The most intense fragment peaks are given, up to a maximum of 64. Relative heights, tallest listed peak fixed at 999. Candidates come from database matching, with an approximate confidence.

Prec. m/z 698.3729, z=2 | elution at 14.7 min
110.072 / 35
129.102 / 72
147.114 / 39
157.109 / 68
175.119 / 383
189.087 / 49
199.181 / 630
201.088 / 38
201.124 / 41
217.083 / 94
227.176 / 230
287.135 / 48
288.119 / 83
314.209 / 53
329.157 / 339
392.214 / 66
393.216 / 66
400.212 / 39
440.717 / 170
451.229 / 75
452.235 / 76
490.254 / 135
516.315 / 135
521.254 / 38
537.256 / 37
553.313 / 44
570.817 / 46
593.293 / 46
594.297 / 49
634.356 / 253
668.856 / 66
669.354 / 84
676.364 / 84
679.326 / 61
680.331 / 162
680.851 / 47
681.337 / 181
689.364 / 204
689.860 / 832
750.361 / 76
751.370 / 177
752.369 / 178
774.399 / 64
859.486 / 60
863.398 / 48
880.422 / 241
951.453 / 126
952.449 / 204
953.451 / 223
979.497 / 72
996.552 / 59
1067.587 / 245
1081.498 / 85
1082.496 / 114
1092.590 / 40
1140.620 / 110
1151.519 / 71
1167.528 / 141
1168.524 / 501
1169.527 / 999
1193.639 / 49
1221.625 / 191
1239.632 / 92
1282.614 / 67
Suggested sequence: RGDAHTIEVLER
Posterior probability: 99%
Modifications: none; Elemental formula: C58H98N20O20; Monoisotopic mass: 1394.7266 Da; Error: +3.3 ppm; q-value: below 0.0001; Protein: Conserved archaeal protein (MMP0141, Q6M0X7); Location: 128-139; Taxon: Methanococcus maripaludis
Explained peaks: H immonium (110.07), y1-H2O (157.11), y1 (175.12), y2-NH3 (287.14), b3 (329.16), b8^2 (440.72), b9^2 (490.25), y4 (516.32), b5 (537.26), parent-H2O^2 (689.36), parent-NH3^2 (689.86), y7 (859.49), b8-NH3 (863.40), b8 (880.42), b9 (979.50), y8 (996.55), y9 (1067.59), b10 (1092.59), b11 (1221.63), y11 (1239.63)
Further peaks fit a co-eluting peptide: IISEAEASAESSAK, charge 2, m/z 696.85; its peaks: y1 (147.11), b2 (227.18), b3 (314.21), y4 (392.21), y5 (521.25), y7 (679.33), y8 (750.36)

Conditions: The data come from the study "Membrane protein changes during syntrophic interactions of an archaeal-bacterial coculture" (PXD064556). Species in the dataset: Nitratidesulfovibrio vulgaris str. Hildenborough and Methanococcus maripaludis S2. Experimental condition: treatment: monoculture; material: whole cells; medium: CCMA medium, anaerobic, 37 °C; time: stationary phase. Proteolysis: trypsin. The fragmentation method was HCD, and the measurements were made on Orbitrap Exploris 480.